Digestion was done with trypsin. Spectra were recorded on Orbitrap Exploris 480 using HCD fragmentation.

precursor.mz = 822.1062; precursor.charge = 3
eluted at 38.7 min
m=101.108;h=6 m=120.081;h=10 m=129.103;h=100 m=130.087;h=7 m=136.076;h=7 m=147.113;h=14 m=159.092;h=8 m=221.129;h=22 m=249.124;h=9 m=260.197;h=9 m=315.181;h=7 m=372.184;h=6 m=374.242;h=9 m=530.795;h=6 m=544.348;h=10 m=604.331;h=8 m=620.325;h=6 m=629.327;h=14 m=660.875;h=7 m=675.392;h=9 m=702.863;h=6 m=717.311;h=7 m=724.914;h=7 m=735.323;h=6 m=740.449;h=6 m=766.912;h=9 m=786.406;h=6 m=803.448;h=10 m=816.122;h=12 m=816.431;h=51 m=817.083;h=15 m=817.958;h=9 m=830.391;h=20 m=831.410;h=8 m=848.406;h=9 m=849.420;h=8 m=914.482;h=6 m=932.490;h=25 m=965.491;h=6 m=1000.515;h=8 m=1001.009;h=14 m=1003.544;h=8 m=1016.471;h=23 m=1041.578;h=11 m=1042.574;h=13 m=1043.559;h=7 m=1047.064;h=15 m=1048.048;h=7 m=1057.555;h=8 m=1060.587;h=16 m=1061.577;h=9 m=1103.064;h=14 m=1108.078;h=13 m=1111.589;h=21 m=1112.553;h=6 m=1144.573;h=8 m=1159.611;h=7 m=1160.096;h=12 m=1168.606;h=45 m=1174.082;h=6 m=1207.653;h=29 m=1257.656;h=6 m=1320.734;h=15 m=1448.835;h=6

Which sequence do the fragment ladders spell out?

The precursor at m/z 822.1062 with charge 3+ has a neutral mass of 2463.297 Da.

The y series goes from the C-terminus, and its starting value is water plus a proton (19.018):
y1 147.113: +128.095 = K
y2 260.197: +113.084 = L/I
y3 374.242: +114.045 = N
y5 544.348: +170.106 = possibly A + V, or G + L/I
y6 675.392: +131.044 = M
y7 803.448: +128.056 = Q
y8 932.490: +129.042 = E
y9 1060.587: +128.097 = K
y10 1207.653: +147.066 = F
y11 1320.734: +113.081 = L/I
y12 1448.835: +128.101 = K
Mass difference, last y ion to MH+: 1015.47 = an unassigned stretch

b-ion ladder, read starting at the N-terminus, from a single proton (1.007):
b ion 372.184: +371.177 = an unassigned stretch
b ion 717.311: +345.127 = an unassigned stretch
b ion 830.391: +113.080 = L/I
b ion 1016.471: +186.080 = W
b ion 1144.573: +128.102 = K
b ion 1257.656: +113.083 = L/I

What the steps support is <gap 371.177><gap 345.127>LWKLFKEQM<gap 170.106>NLK; they leave the rest open. Leu and Ile weigh the same, so both are written L.

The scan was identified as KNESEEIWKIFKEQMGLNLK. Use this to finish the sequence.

371.177: KNE, 371.180 by calculation
345.127: SEE, 345.117 by calculation
170.106: GL, 170.106 by calculation
The peptide's calculated mass is 2463.283 Da.

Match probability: 99%
Labelled peaks: y_1-H2O 129.103, p-NH3+++ 816.431, y_19++ 1168.606, y_10 1207.653, y_8 932.490, b_8 1016.471, y_18++ 1111.589, b_7 830.391, y_9 1060.587, y_11 1320.734, y_17++ 1047.064, b_10++ 629.327, b_18++ 1103.064, y_1 147.113, y_9-H2O 1042.574, y_19-NH3++ 1160.096, y_7 803.448, y_5 544.348, Imm-F 120.081, y_3 374.242, y_6 675.392, b_12++ 766.912, y_2 260.197, y_13++ 817.958, Imm-W 159.092, b_9 1144.573, y_10++ 604.331, y_16++ 1003.544, y_11++ 660.875, internal WK 315.181, y_9-NH3 1043.559, y_12++ 724.914, y_1-NH3 130.087, b_19++ 1159.611, b_6 717.311, y_9++ 530.795, b_10-H2O++ 620.325, y_12 1448.835, y_8-H2O 914.482, b_3 372.184, b_10 1257.656, a_1 101.108, b_11++ 702.863